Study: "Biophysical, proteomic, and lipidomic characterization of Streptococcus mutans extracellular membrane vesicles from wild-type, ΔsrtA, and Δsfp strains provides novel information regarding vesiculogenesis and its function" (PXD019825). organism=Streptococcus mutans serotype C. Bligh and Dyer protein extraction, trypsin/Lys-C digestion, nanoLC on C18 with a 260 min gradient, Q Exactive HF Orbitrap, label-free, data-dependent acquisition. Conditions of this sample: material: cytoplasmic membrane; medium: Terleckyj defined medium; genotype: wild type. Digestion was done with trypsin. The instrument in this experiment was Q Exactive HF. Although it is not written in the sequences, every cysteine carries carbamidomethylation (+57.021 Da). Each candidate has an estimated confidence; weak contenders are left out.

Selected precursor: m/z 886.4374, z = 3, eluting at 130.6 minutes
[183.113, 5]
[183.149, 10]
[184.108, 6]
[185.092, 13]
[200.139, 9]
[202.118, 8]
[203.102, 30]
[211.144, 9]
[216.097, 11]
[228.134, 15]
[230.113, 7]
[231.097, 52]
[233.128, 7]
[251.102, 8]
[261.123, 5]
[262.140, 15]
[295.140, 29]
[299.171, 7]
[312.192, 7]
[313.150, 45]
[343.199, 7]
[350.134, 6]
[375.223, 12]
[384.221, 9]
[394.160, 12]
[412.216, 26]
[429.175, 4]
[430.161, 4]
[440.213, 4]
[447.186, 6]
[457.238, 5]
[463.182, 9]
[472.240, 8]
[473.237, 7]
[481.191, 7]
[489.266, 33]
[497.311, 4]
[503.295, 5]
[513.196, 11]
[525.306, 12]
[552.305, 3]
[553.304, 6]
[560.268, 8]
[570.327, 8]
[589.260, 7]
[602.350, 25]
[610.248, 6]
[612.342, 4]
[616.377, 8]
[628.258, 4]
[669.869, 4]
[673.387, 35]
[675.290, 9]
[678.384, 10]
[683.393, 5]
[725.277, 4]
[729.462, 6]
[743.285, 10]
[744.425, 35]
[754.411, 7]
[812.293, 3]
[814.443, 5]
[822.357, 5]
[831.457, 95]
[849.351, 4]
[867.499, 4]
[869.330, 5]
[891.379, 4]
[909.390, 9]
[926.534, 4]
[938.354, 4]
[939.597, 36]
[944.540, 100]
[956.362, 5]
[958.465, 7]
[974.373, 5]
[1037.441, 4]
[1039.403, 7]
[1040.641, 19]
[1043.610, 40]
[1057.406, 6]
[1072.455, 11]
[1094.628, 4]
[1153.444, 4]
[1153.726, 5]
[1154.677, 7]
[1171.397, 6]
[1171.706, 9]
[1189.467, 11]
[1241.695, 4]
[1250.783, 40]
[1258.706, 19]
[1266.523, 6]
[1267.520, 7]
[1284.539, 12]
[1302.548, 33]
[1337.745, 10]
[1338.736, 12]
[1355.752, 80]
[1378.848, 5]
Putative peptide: TEYSFDSGSTNLPSQVLSAALNLDK, probability 99%
Modified residues: none
Precursor mass error: +1.3 ppm
Explained intensity: 72%
Bond coverage: 18 of 24
Measured neutral mass: 2656.290 Da
Fragment assignments: y(9) = 944.540, y(8) = 831.457, y(13) = 1355.752, b(2) = 231.097, int(PSQ) = 313.150, y(10) = 1043.610, y(7) = 744.425, y(6) = 673.387, b(12) = 1302.548, y(4) = 489.266, a(2) = 203.102, int(PSQ-H2O) = 295.140, int(NLPS) = 412.216, y(5) = 602.350, y(12) = 1258.706, int(NL) = 228.134, y(2) = 262.140, int(PS) = 185.092, b(3) = 394.160, y(13)-NH3 = 1338.736, int(PSQVL) = 525.306, b(12)-H2O = 1284.539, y(3) = 375.223, int(YSFD) = 513.196, int(TN) = 216.097, b(11) = 1189.467, int(LP-CO) = 183.149, b(6) = 743.285, y(13)++ = 678.384, y(13)-H2O = 1337.745, int(LP) = 211.144, int(NL-CO) = 200.139, b(4)-H2O = 463.182, y(4)-NH3 = 472.240, int(YS) = 251.102, int(ALN) = 299.171, b(4) = 481.191, int(LSAA) = 343.199, int(SAA) = 230.113, b(10)-H2O = 1057.406, b(5)-H2O = 610.248, int(SFD) = 350.134, b(9)-H2O = 956.362, b(8)-H2O = 869.330, b(9) = 974.373, y(9)-H2O = 926.534, b(5) = 628.258, b(6)-H2O = 725.277, y(13)-NH3++ = 669.869
Looks chimeric with: TSPYPGFATDLQQPITPLLLTAVGR, charge 3, m/z 886.15; its peaks: y(5) = 503.295, y(6) = 616.377, y(7) = 729.462, y(9) = 939.597, y(10) = 1040.641, y(11) = 1153.726, y(12) = 1250.783, y(13) = 1378.848